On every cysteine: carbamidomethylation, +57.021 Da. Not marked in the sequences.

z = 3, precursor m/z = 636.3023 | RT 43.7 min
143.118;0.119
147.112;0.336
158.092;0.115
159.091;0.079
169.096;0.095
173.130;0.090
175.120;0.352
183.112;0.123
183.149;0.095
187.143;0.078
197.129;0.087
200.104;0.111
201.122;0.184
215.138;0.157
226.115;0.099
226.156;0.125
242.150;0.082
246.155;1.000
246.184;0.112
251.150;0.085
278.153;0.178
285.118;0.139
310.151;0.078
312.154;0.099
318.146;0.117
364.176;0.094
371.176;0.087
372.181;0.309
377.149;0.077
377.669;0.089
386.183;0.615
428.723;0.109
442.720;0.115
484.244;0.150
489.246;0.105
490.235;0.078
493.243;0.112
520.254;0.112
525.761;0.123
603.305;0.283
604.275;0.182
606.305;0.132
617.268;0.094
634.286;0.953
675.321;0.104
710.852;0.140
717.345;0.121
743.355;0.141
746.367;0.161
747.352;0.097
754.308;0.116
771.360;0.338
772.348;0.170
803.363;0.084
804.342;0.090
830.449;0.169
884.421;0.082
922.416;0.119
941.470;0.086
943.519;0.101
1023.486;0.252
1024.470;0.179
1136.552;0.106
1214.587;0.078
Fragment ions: 246.155 [y2+], 634.286 [b5+], 386.183 [b6++], 175.120 [y1+], 771.360 [b6+], 603.305 [y5+], 1023.486 [y8+], 215.138 [internal LT], 484.244 [b8-H2O++], 743.355 [a6+], 922.416 [y7+], 442.720 [b7++], 158.092 [y1-NH3+], 520.254 [b4+], 493.243 [b8++], 1136.552 [y9+], 617.268 [b5-NH3+], 804.342 [y6-NH3+], 377.669 [b6-NH3++], 197.129 [internal LT-H2O], 251.150 [internal HL], 803.363 [y6-H2O+], 884.421 [b7+], 159.091 [Imm-W], 187.143 [internal LT-CO], 490.235 [y4+]
First choice: RDTFNHLTTW[Dioxidation]LEDAR
Reliability: 90%
Molecular formula: C82H123N25O28 | Error: -6.2 ppm | Matched intensity: 54% | Bonds covered: 9 of 14 | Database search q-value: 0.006 | Source protein: Ras-related protein Rab-2A (RAB2A, P61019) | Position in protein: 91-105 | Neutral mass: 1905.885 Da

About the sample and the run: organism=Homo sapiens. Experimental condition: material: spermatozoa; clinical group: healthy normozoospermic fertile. The peptides result from digestion with trypsin. MS used: Q Exactive HF.